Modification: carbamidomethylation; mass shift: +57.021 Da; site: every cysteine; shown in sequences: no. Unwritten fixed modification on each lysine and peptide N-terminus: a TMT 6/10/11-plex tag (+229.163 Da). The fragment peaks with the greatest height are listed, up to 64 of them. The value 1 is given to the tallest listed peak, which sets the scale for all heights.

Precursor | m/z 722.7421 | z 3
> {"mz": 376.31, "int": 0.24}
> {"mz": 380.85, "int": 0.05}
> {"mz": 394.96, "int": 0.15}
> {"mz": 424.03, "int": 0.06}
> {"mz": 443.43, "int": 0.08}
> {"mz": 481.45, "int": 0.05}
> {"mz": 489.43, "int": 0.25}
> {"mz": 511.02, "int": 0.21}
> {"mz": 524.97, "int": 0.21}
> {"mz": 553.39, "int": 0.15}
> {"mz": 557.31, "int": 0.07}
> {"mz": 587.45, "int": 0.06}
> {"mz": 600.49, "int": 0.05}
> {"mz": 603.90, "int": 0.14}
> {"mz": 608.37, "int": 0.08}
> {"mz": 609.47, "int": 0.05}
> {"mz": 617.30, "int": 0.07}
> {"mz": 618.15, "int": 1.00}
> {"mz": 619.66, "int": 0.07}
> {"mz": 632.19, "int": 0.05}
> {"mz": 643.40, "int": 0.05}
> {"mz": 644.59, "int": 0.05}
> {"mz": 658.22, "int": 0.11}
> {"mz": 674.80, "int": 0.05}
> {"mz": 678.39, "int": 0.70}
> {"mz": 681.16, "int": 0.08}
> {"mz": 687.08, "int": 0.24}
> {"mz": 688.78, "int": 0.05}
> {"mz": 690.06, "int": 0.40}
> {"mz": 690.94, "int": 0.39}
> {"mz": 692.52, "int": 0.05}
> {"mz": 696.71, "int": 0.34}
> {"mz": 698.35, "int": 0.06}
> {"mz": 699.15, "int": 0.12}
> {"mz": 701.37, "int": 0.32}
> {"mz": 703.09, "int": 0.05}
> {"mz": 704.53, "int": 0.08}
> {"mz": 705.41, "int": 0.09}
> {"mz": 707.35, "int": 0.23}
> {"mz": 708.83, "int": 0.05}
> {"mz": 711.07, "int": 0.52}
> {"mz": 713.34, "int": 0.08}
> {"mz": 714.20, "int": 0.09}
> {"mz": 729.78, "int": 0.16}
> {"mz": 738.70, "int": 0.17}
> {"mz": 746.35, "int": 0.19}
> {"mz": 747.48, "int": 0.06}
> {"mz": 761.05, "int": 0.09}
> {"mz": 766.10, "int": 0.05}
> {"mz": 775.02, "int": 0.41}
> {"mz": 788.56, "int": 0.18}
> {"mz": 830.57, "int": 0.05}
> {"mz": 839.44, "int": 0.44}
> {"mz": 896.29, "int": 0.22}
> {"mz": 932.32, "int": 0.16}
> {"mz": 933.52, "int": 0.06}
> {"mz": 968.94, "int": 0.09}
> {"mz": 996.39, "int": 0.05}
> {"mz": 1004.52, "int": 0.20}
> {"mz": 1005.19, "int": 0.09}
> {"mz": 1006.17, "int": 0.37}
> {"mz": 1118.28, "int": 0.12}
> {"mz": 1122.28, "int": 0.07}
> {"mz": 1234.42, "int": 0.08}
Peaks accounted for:
m/z 376.31: y1 +K
m/z 489.43: y2 +I
m/z 746.35: y4 +QE
m/z 932.32: y5 +W
m/z 690.06: y9^2
m/z 587.45: b1 +K
m/z 788.56: b3 +SN
m/z 394.96: b3^2
m/z 443.43: b4^2 +P
m/z 524.97: b5^2 +Y
m/z 553.39: b6^2 +G
m/z 711.07: b8^2 +EW
m/z 775.02: b9^2 +Q
m/z 839.44: b10^2 +E
m/z 896.29: b11^2 +I
m/z 600.49: y3-H2O
m/z 618.15: b7^2 or y3
m/z 747.48: y4 M+1
m/z 933.52: y5 M+1
Top candidate: KSNPYGEWQEIK, probability 99%
Elemental formula: C91[13C]12H159N20[15N]3O27; Theoretical neutral mass: 2165.2089 Da; Mass error: -2.1 ppm; Bonds covered: 10 of 11; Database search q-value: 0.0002; Protein's organism: Homo sapiens; Order not fixed by the main ion series: S2-N3

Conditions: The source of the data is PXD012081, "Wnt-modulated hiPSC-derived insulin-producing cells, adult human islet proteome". The sample was obtained from Homo sapiens. Recorded for this sample: run type: fraction series; material: hiPSC-derived pancreatic endocrine cells and adult pancreatic islets (mixed in TMT pool); extract: basic pH reversed-phase peptide fraction. Peptides were produced with trypsin as the protease. Precursors were fragmented using CID; instrument: Orbitrap Fusion. Fragments were measured at unit resolution, so match them within 0.5 m/z.